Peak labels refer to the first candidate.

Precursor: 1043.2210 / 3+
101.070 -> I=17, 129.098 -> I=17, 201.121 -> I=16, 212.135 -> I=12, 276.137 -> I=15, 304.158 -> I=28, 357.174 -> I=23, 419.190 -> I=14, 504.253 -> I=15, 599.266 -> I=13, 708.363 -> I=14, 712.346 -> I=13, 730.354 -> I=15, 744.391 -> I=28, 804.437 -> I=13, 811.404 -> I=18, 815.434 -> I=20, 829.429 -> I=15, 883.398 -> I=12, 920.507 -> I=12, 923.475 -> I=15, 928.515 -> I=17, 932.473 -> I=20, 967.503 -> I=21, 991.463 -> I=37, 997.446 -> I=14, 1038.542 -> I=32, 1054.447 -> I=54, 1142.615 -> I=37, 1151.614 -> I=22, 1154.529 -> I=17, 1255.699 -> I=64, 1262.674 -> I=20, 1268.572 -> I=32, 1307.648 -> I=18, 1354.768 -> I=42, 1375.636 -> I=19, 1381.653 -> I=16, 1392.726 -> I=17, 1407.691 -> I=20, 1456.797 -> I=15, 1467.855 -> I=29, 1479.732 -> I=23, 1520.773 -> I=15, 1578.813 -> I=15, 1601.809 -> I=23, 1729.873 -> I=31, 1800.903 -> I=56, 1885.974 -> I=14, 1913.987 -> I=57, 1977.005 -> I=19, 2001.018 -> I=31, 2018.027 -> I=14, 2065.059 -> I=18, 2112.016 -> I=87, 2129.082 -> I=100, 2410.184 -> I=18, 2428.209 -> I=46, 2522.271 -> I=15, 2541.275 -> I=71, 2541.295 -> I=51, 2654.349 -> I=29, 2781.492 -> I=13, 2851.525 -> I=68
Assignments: {"y_7": 804.437, "y_8": 967.503, "y_9": 1038.542, "y_10": 1151.614, "b_2": 276.137, "b_6": 730.354, "b_12": 1407.691, "b_13": 1520.773, "b_16++": 932.473, "b_17": 1977.005, "b_6-H2O": 712.346, "b_10-NH3": 1154.529, "b_16-H2O++": 923.475, "Q immonium": 101.070}
Best hit: M(ox)KPEVEQELAHVLLTELLAYQFASPVR
Assignment confidence: 90%
Elemental formula: C142H227N35O42S | Monoisotopic mass: 3126.6424 Da | Matched intensity: 15% | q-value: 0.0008 | Measured neutral mass: 3126.641 Da

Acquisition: enzyme=trypsin.